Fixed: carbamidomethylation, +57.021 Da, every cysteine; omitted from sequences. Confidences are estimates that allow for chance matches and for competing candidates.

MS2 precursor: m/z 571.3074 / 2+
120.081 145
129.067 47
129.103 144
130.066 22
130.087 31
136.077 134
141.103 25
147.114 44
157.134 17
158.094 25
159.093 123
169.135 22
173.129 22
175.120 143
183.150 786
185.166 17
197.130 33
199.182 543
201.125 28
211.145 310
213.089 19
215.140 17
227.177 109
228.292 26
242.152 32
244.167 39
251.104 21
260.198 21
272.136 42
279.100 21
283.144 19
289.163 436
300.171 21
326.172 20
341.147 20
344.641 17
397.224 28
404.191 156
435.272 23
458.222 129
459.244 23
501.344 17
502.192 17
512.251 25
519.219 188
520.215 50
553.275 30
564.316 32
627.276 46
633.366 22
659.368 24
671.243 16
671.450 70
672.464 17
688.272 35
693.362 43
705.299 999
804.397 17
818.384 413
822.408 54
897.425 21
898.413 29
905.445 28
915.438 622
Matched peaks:
* 158.09 = y1-NH3
* 159.09 = immonium W
* 175.12 = y1
* 183.15 = internal IP-CO
* 199.18 = a2
* 211.15 = internal IP
* 227.18 = b2
* 251.10 = y4-H2O 2+
* 272.14 = y2-NH3
* 289.16 = y2
* 300.17 = internal LW
* 344.64 = y5-NH3 2+
* 397.22 = internal PLW
* 404.19 = y3
* 458.22 = y7 2+
* 502.19 = y4-NH3
* 512.25 = internal PLWD
* 519.22 = y4
* 627.28 = internal PLWDD
* 688.27 = y5-NH3
* 705.30 = y5
* 818.38 = y6
* 897.43 = y7-H2O
* 898.41 = y7-NH3
* 915.44 = y7
Best hit: LIPLWDDNR
Match probability: 99%
Also possible: none found
Monoisotopic mass: 1140.5928 Da | Precursor mass error: +6.6 ppm | Matched intensity: 79% | Bonds covered: 7 of 8 | Neutral mass: 1140.600 Da | Residues the ladder does not order: none

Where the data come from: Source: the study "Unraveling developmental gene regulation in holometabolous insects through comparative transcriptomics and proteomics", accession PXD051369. Sample source (organism): Bombyx mori. Conditions of this sample: material: whole animal; time: egg, freshly laid (white); stage: egg. The protease used was trypsin. Note that the data were acquired on Orbitrap Exploris 480 with HCD fragmentation.